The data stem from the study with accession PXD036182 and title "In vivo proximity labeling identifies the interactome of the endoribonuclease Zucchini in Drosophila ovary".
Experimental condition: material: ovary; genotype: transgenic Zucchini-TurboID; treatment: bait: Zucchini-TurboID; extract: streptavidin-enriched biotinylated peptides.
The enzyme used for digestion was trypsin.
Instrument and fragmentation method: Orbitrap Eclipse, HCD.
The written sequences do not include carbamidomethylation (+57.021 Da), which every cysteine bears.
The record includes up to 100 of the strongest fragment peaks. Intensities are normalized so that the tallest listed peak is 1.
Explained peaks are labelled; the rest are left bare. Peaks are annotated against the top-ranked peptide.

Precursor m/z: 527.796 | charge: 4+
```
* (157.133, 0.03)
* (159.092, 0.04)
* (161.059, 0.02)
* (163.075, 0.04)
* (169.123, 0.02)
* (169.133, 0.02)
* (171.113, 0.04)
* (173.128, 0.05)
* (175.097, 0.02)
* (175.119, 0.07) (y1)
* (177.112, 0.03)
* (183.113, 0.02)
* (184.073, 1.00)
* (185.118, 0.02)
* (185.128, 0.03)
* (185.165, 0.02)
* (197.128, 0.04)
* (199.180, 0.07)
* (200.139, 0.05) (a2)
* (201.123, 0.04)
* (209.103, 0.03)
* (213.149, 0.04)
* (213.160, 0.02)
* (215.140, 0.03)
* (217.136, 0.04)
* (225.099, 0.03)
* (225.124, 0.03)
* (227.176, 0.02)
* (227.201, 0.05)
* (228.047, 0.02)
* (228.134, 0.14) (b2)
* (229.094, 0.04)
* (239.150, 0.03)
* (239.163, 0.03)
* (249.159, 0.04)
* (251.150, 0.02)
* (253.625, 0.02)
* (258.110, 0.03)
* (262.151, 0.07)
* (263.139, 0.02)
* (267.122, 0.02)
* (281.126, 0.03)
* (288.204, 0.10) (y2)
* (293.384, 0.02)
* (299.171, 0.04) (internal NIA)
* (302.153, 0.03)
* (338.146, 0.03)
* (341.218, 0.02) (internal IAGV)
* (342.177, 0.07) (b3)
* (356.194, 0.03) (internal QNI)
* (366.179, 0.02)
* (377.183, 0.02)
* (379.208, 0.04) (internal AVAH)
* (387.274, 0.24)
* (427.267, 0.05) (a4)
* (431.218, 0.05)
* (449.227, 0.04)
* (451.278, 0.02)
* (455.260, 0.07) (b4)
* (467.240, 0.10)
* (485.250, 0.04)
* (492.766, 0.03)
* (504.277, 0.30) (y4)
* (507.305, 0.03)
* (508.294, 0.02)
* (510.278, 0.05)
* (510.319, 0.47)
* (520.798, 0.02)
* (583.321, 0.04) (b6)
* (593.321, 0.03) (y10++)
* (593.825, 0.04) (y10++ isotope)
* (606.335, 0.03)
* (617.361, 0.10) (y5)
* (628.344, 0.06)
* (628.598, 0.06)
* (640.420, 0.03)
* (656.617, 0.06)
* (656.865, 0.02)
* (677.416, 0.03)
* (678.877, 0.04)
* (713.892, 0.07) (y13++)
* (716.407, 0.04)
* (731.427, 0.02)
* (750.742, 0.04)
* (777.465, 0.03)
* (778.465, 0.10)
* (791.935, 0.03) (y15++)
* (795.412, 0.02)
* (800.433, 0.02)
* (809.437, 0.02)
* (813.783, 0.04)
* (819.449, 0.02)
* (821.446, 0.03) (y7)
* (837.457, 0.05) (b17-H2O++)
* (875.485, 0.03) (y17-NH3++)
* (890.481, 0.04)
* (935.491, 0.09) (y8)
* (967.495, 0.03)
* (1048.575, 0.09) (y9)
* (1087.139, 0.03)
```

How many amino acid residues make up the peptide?
A total of 20 residues.

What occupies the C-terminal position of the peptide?
R (arginine).

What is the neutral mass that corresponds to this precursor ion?
Using (m/z − 1.00728) × 4, the mass is 2107.155 Da.

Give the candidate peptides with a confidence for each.
#1 VQNIAGVAVAHINGFISELR - 99%

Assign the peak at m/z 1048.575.
m/z 1048.575 is identified as y9, representing the last 9 residues (INGFISELR), charge 1+.

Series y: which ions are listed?
y1, y2, y4, y5, y7, y8, y9, y10, y13 and y15.

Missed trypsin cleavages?
There are none.